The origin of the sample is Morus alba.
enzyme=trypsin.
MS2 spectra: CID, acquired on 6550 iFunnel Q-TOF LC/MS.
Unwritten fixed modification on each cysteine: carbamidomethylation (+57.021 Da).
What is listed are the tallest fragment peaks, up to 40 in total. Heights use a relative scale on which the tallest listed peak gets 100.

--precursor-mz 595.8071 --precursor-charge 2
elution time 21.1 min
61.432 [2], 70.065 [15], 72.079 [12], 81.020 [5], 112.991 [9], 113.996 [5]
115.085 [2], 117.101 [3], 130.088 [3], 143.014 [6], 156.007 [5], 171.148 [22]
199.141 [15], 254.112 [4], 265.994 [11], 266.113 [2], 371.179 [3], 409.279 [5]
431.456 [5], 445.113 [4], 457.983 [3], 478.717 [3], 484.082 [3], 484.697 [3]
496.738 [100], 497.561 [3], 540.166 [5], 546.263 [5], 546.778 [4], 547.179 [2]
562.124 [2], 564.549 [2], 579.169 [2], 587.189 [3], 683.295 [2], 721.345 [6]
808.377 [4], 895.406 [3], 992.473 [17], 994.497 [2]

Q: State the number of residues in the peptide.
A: Residue count: 11.

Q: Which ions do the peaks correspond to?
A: [(70.065, "imm. P"), (72.079, "imm. V"), (130.088, "y1-NH3"), (171.148, "a2"), (199.141, "b2"), (496.738, "y9++"), (546.263, "y10++"), (721.345, "y6"), (808.377, "y7"), (895.406, "y8"), (992.473, "y9")]

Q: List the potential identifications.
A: VVPSSGPEQYK (99%)